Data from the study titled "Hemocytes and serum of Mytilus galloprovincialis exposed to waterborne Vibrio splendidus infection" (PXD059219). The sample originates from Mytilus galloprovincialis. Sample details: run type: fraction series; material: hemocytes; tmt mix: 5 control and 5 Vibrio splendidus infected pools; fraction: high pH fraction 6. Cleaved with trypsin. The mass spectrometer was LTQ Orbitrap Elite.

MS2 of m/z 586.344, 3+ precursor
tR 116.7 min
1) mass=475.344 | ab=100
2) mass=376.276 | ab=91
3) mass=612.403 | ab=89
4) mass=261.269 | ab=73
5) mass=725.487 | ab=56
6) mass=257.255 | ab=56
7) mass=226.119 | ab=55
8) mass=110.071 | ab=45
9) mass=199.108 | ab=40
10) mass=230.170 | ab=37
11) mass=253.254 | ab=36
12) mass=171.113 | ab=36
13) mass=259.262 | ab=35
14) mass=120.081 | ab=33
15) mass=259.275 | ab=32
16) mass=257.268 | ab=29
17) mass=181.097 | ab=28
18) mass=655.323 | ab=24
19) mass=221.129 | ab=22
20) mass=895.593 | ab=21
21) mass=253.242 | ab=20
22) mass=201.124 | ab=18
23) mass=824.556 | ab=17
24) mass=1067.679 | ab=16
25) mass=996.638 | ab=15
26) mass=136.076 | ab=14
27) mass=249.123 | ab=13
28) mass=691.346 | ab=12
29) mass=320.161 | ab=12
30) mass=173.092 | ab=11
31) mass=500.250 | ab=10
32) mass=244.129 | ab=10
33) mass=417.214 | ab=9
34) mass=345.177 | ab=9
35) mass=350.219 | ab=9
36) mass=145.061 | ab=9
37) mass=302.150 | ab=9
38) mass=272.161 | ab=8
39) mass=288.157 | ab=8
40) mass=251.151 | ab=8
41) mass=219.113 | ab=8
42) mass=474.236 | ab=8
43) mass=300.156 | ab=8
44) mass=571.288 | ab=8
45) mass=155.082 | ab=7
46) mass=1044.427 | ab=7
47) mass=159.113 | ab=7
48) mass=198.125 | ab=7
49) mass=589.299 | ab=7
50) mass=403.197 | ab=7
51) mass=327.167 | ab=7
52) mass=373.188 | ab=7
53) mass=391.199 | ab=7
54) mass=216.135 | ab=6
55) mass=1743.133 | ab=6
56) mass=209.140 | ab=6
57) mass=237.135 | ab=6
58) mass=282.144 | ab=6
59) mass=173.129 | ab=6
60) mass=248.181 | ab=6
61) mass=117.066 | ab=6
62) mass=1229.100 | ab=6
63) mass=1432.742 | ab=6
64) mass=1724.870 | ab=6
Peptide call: GSVTPTFATAVLHVK[+229.1629]
Reliability: 0.99
Modifications: a TMT 6/10/11-plex tag on K15
Matched intensity: 68%
Cleavages seen: 11 of 14
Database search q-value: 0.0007
Protein match: Glucose-6-phosphate 1-dehydrogenase (MGAL_10B052569, A0A8B6F4F8)
Residues: 363-377
Taxon: Mytilus galloprovincialis
Neutral mass: 1756.010 Da
Order not shown by the fragments: G1-S2, P5-F7
What each peak is:
| m/z | ion |
|---|---|
| 110.071 | Imm-H |
| 117.066 | a2 |
| 120.081 | Imm-F |
| 145.061 | b2 |
| 155.082 | int AT-H2O |
| 171.113 | int AV |
| 173.092 | int AT |
| 173.129 | int VT-CO |
| 181.097 | int TP-H2O |
| 199.108 | int TP |
| 201.124 | int VT |
| 209.140 | int HV-CO |
| 216.135 | a3 |
| 219.113 | int FA |
| 221.129 | int TF-CO |
| 226.119 | b3-H2O |
| 230.170 | cleaved tag |
| 237.135 | int HV |
| 244.129 | b3 |
| 249.123 | int TF |
| 251.151 | int LH |
| 272.161 | int TAV |
| 282.144 | int TPT-H2O |
| 288.157 | int SVT |
| 300.156 | int TPT |
| 302.150 | int TFA-H2O |
| 320.161 | int TFA |
| 327.167 | b4-H2O |
| 345.177 | b4 |
| 350.219 | int VLH |
| 376.276 | y1 |
| 391.199 | int FATA |
| 417.214 | int PTFA |
| 475.344 | y2 |
| 589.299 | int PTFATA |
| 612.403 | y3 |
| 725.487 | y4 |
| 824.556 | y5 |
| 895.593 | y6 |
| 996.638 | y7 |
| 1067.679 | y8 |